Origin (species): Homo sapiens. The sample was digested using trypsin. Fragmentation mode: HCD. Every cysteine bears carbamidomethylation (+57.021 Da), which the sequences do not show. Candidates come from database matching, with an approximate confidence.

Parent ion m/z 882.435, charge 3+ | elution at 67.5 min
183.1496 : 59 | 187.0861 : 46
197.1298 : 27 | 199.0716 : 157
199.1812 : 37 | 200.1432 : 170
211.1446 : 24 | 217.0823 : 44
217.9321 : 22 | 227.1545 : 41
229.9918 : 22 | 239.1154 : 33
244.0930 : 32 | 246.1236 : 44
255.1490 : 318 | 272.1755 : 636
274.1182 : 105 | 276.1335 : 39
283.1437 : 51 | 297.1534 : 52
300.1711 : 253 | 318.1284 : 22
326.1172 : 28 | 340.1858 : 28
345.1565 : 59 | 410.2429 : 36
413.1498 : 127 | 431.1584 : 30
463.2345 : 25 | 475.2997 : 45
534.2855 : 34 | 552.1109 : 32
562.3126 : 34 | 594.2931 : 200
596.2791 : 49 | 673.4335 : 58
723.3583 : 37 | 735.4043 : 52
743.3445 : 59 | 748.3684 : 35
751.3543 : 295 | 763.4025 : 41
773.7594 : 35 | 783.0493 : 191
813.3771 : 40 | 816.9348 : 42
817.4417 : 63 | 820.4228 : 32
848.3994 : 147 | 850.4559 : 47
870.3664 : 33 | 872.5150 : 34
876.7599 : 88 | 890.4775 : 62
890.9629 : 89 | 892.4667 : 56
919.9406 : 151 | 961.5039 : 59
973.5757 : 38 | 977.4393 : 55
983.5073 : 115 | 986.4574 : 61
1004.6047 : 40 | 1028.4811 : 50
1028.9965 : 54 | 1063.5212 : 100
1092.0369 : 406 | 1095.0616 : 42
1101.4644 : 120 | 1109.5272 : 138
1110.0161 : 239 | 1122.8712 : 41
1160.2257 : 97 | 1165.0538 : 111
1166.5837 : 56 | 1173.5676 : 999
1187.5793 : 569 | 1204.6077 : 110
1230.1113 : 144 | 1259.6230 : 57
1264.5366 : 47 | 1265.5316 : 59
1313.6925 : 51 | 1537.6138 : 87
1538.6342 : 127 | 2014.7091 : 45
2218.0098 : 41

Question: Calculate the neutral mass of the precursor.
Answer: The neutral mass is 2644.283 Da, from (m/z − 1.00728) × 3.

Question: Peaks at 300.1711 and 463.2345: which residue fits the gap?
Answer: Gap 163.0634: tyrosine (Y), residue mass 163.0633.

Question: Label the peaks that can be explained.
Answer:
- a2, 272.18
- b2, 300.17
- b3, 463.23
- y4, 475.30
- y12 2+, 735.40
- y13 2+, 816.93
- y13 2+ M+1, 817.44
- y7, 872.52
- precursor-NH3 3+, 876.76
- y14 2+, 890.48
- y15 2+, 983.51
- y16 2+, 1063.52
- y17 2+, 1092.04
- y18-NH3 2+, 1165.05
- y18 2+, 1173.57
- y19 2+, 1230.11
- y11, 1313.69

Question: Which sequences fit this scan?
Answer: WLYGCWFYRPNETFHLATRK - 99%

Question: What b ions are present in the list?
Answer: b2 and b3.

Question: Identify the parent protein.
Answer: Protein polybromo-1 (PBRM1, Q86U86), residues 992 to 1011.